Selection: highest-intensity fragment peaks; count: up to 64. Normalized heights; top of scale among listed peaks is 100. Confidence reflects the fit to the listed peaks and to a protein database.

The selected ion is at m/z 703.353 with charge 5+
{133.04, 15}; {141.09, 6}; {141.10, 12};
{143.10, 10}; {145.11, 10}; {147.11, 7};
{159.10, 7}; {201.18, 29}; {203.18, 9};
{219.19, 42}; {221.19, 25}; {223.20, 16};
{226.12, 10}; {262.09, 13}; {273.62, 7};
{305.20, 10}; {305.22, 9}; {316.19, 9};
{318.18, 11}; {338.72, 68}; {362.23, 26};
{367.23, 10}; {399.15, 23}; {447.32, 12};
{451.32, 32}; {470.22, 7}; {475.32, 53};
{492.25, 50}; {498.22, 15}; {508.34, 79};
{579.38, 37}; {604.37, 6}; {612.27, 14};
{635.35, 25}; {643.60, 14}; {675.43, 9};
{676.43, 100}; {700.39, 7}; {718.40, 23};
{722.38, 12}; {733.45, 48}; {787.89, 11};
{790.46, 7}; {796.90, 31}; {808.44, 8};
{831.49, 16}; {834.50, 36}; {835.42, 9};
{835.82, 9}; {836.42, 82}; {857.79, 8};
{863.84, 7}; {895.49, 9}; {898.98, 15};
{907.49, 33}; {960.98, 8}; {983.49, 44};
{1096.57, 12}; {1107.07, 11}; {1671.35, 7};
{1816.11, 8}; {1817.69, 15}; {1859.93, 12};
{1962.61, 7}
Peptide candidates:
  [+304.2054]-GIC[+57.0215]SNFLC[+57.0215]DTK[+304.2054]P[+15.9949]GDEVNM[+15.9949]TGPAGK[+304.2054] - 99%
Mods: an iTRAQ 8-plex tag on the N-terminus, carbamidomethylation on C3, carbamidomethylation on C8, an iTRAQ 8-plex tag on K11, oxidation on P12, oxidation on M18 and an iTRAQ 8-plex tag on K24 | Theoretical neutral mass: 3511.7514 Da | Matched intensity: 57% | Stretches of unproven order: C8-M18
Peak labels: imm. C(cam) (133.04) | GPA internal (226.12) | NM[+15.9949] internal (262.09) | intact tag (305.22) | y4++ (338.72) | b1 (362.23) | y5++ (367.23) | a2 (447.32) | y1 (451.32) | b2 (475.32) | y2 (508.34) | y3 (579.38) | b3 (635.35) | y4 (676.43) | K[+304.2054]P[+15.9949]GD internal (718.40) | b4 (722.38) | y5 (733.45) | a5 (808.44) | y6 (834.50) | b5 (836.42) | b6 (983.49) | b7 (1096.57)

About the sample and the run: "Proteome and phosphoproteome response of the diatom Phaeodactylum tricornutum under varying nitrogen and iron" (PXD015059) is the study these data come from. Sample species: Phaeodactylum tricornutum. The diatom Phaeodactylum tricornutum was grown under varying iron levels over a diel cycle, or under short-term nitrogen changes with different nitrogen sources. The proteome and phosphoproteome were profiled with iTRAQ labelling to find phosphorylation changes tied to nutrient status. Recorded for this sample: material: cells; fraction: fraction 1. Spectrometer: LTQ Orbitrap Velos.